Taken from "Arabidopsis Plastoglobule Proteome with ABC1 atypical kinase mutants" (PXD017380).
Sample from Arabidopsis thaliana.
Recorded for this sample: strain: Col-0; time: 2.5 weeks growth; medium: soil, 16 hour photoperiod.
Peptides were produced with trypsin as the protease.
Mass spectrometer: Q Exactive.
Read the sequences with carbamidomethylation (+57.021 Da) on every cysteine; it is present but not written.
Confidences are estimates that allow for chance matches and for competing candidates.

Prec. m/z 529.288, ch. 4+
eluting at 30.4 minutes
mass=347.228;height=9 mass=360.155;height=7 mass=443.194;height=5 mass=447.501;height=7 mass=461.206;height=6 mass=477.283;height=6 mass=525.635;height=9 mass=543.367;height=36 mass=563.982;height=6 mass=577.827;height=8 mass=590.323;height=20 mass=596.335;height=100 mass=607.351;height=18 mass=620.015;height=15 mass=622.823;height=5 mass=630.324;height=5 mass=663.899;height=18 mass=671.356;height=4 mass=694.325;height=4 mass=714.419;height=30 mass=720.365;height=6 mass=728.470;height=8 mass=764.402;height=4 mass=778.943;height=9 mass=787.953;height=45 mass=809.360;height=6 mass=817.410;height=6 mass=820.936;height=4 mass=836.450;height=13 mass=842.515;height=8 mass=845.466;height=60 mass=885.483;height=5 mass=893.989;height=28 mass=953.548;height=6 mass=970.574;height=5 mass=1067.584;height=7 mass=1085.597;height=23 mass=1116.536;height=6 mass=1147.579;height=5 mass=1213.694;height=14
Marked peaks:
y3: 347.228
int PDF: 360.155
int PDFT: 461.206
y9-NH3²⁺: 477.283
y14³⁺: 525.635
y15³⁺: 563.982
y16³⁺: 596.335
y11²⁺: 607.351
y17³⁺: 620.015
y12²⁺: 663.899
y13²⁺: 714.419
y7: 728.470
y14-H2O²⁺: 778.943
y14²⁺: 787.953
y15-H2O²⁺: 836.450
y8: 842.515
y15²⁺: 845.466
y16-NH3²⁺: 885.483
y16²⁺: 893.989
y9-NH3: 953.548
y9: 970.574
y10-H2O: 1067.584
y10: 1085.597
y11: 1213.694
ID: GQAAPDFTLKDQNGKPVSLK, probability 99%
Intensity explained: 77%
Backbone bonds with an ion: 12 of 19
Order not shown by the fragments: G1-A3, G14-V17, S18-K20